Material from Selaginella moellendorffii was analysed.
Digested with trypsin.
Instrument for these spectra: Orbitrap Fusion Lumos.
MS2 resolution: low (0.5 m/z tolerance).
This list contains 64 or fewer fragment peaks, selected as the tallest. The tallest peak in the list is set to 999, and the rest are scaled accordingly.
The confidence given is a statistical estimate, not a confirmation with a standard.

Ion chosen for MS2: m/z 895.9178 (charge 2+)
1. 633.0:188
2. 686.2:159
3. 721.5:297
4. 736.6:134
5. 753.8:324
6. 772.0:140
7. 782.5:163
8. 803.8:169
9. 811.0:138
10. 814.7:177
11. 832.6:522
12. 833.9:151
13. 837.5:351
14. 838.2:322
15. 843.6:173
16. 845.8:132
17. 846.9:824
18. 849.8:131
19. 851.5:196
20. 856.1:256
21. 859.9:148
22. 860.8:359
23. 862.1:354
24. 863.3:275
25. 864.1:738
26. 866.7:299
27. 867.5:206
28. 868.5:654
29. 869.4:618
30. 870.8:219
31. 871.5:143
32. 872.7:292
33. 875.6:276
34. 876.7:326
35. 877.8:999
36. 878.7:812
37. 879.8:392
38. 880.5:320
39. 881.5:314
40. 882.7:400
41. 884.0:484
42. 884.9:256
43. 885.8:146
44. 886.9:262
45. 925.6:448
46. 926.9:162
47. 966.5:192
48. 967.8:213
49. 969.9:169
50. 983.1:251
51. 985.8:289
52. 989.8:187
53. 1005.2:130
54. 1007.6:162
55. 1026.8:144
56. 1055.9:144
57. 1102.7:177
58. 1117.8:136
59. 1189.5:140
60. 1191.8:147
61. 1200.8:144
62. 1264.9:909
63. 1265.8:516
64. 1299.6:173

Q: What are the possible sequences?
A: GLGAGGNPEIGM(+15.99)SAAEESK - very strong

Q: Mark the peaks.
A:
633.0 y12++
721.5 y7
736.6 b9-NH3
753.8 b9
866.7 b10
868.5 y8
925.6 y9
1264.9 y12
1265.8 y12 iso1